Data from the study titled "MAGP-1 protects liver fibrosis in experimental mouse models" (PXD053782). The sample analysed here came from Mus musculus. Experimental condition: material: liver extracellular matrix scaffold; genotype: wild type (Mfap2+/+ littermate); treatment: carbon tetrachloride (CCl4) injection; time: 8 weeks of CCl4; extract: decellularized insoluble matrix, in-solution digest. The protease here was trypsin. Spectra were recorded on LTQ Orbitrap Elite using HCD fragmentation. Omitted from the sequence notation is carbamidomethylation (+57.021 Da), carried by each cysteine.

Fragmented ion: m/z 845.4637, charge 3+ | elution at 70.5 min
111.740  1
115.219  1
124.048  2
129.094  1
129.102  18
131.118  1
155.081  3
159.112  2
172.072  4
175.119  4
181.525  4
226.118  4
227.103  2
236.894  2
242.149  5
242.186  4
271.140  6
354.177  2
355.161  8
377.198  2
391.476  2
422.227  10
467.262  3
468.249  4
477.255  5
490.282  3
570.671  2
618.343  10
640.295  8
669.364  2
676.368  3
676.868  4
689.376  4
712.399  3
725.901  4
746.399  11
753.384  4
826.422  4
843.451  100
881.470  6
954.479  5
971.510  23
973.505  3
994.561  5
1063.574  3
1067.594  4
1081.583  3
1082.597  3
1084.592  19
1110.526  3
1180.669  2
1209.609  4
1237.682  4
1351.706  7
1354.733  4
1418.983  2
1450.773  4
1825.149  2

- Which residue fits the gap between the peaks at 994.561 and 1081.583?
  The observed gap, 87.022, agrees with the residue mass of serine (S), 87.032.

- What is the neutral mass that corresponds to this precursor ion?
  The value is 2533.369 Da, the product of (m/z − 1.00728) and 3.

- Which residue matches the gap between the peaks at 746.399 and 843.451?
  The gap amounts to 97.052; the matching residue is proline (P) at residue mass 97.053.

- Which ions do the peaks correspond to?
  175.119: y1+ +R; 377.198: y3+ +MA; 490.282: y4+ +I; 618.343: y6+ +GA; 689.376: y7+ +A; 746.399: y8+ +G; 843.451: y9+ +P; 422.227: y9++; 971.510: y10+ +Q; 1084.592: y11+ +L; 1354.733: y14+ +GNV; 242.186: b2+ +LK; 881.470: b8+; 994.561: b9+ +I; 1081.583: b10+ +S; 1180.669: b11+ +V; 1237.682: b12+ +G; 1351.706: b13+ +N; 676.368: b13++; 1450.773: b14+ +V; 725.901: b14++; 826.422: y9-NH3+; 954.479: y10-NH3+; 669.364: y14-NH3++; 1063.574: b10-H2O+; 155.081: PG internal; 172.072: GN internal; 226.118: QP internal; 227.103: PE internal; 242.149: QL internal; 271.140: VGN internal; 354.177: QPGA internal; 355.161: PEQ internal; 467.262: PGAGAI internal; 468.249: PEQL internal; 640.295: PEQLGD internal; 676.868: b13++ isotope

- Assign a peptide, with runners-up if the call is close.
  - LKPEQLGDISVGNVLQPGAGAIMAR	near certain, 99%